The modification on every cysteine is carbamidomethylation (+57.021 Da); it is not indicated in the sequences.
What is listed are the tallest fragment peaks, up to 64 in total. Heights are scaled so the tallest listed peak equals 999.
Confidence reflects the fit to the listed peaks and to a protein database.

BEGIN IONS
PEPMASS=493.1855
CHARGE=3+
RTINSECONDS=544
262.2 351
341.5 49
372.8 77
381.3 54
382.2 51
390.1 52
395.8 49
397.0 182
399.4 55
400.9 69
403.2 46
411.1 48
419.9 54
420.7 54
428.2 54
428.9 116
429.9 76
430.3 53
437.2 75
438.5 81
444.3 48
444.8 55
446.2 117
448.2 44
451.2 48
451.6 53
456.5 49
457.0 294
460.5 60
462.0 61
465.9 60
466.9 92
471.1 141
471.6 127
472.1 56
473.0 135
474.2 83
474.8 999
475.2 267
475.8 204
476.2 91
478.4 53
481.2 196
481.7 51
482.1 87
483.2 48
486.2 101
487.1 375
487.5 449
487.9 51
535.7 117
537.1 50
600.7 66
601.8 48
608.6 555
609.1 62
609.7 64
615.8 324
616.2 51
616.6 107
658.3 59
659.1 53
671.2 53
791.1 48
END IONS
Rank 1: CSCESPDHQDSR
Confidence in the match: confident
Monoisotopic mass: 1476.5358 Da
Matched intensity: 25%
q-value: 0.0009
Organism: Mus musculus
Assigned peaks:
y_2: 262.2
y_8++: 471.1
y_9++: 535.7
y_10++: 615.8
b_4: 537.1
b_8++: 487.1
b_10++: 608.6

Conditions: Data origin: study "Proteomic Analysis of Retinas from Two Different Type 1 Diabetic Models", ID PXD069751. Sample origin: Mus musculus. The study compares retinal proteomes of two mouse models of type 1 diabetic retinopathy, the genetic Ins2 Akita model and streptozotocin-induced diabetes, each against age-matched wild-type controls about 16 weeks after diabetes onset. The sample: material: retina. For digestion, trypsin was used. Fragmentation: CID; instrument: Orbitrap Eclipse. Fragment tolerance: 0.5 m/z.